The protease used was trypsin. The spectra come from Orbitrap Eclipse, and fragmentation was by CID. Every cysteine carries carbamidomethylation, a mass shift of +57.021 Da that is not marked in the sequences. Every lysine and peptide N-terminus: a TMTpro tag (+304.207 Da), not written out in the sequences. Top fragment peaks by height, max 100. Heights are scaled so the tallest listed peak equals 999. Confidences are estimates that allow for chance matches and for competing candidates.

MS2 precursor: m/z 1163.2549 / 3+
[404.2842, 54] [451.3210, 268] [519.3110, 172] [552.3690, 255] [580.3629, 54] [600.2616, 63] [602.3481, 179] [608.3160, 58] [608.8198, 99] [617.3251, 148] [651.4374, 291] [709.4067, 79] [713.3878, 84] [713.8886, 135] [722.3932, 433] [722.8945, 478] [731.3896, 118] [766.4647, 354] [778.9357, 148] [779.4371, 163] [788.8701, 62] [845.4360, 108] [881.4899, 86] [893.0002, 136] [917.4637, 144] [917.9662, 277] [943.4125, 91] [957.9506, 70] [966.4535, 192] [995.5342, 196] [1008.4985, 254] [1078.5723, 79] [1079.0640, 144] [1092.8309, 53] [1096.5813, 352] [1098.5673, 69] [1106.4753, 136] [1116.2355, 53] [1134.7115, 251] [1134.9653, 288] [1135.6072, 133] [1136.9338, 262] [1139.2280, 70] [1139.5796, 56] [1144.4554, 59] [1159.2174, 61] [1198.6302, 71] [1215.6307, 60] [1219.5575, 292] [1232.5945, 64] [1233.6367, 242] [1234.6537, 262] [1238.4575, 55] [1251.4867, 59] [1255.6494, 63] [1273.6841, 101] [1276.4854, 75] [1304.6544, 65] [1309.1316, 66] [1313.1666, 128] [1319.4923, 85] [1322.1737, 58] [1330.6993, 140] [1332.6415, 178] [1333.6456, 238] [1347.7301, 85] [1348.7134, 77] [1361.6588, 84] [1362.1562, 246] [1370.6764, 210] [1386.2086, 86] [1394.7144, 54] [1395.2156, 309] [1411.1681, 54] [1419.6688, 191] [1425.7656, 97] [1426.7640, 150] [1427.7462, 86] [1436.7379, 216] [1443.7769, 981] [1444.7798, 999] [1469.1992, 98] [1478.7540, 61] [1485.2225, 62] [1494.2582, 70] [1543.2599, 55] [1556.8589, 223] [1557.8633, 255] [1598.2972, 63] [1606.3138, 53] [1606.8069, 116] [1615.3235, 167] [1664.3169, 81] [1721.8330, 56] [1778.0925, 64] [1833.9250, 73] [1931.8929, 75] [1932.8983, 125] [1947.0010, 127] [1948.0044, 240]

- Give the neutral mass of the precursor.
  It comes to 3486.743 Da, via (m/z − 1.00728) × 3.

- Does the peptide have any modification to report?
  Yes - phosphorylation on T3.

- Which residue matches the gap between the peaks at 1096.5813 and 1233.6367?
  Observed difference: 137.0554. Matching residue: histidine (H). Residue mass: 137.0589.

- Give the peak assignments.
  m/z 1444.7798: y10 M+1
m/z 1443.7769: y10
m/z 722.8945: y10²⁺ M+1
m/z 722.3932: y10²⁺
m/z 766.4647: y4
m/z 1096.5813: y7
m/z 1219.5575: b7
m/z 651.4374: y3
m/z 451.3210: y1
m/z 552.3690: y2
m/z 1557.8633: y11 M+1
m/z 1008.4985: b6-H3PO4
m/z 1362.1562: b20²⁺ M+1
m/z 1233.6367: y8
m/z 1948.0044: b14-H3PO4 M+1
m/z 1333.6456: b8 M+1
m/z 1556.8589: y11
m/z 995.5342: y6
m/z 602.3481: b3-H3PO4
m/z 1332.6415: b8
m/z 519.3110: b2
m/z 779.4371: y11²⁺ M+1
m/z 1426.7640: y10-NH3
m/z 778.9357: y11²⁺
m/z 617.3251: y8²⁺
m/z 1106.4753: b6
m/z 713.8886: y10-H2O²⁺ M+1
m/z 1947.0010: b14-H3PO4
m/z 1932.8983: b13 M+1
m/z 731.3896: b4-H3PO4
m/z 1606.8069: b11-H3PO4
m/z 845.4360: b5-H3PO4
m/z 1425.7656: y10-H2O
m/z 943.4125: b5
m/z 881.4899: y5
m/z 1386.2086: y21-NH3²⁺
m/z 713.3878: y10-H2O²⁺
m/z 1361.6588: b20²⁺
m/z 1078.5723: y16²⁺
m/z 1348.7134: b9-H3PO4
m/z 1931.8929: b13
m/z 1833.9250: b13-H3PO4
m/z 1304.6544: a8
m/z 1485.2225: y22²⁺
m/z 1215.6307: y8-H2O
m/z 608.3160: y8-H2O²⁺
m/z 1394.7144: y21²⁺
m/z 404.2842: b1

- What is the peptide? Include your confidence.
  * VDT[+79.9663]ENYILNEENILPLHTNDDVTK - 99%

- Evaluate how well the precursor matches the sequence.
  The theoretical value, m/z 1163.2545, yields a relative error of +0.3 ppm.